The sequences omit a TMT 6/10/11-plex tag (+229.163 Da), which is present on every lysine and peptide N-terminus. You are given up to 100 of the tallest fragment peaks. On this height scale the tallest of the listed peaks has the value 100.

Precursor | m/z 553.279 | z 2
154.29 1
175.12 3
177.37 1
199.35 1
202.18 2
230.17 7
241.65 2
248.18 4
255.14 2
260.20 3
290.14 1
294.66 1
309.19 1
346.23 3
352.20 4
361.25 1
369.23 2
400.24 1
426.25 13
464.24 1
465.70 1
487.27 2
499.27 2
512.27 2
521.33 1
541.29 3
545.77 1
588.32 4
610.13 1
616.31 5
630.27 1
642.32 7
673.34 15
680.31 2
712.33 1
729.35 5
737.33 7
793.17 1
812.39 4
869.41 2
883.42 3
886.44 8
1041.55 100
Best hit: M[+15.9949]SSEGPPR - 99%
Mods: oxidation on M1 | Formula: C42[13C]4H77N12[15N]O16S | Theoretical neutral mass: 1104.5436 Da | Explained intensity: 33% | Bonds covered: 5 of 7 | Protein match: Ataxin 2 (ATXN2, A0A8C0P9I1) | Stretches of unproven order: S3-E4
Peak identities:
y1 175.12
whole tag 230.17
y2-NH3 255.14
y3-NH3 352.20
y3 369.23
b2-CH4SO 400.24
y4 426.25
b2 464.24
b3-CH4SO 487.27
b4-CH4SO 616.31
y6 642.32
b5-CH4SO 673.34
b4 680.31
y7-NH3 712.33
y7 729.35
b5 737.33

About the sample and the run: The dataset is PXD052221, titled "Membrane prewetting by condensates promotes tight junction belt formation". Biological source: Canis lupus familiaris. Recorded for this sample: strain: MDCK-II. The sample was digested using trypsin. Data acquired on Orbitrap Fusion Lumos.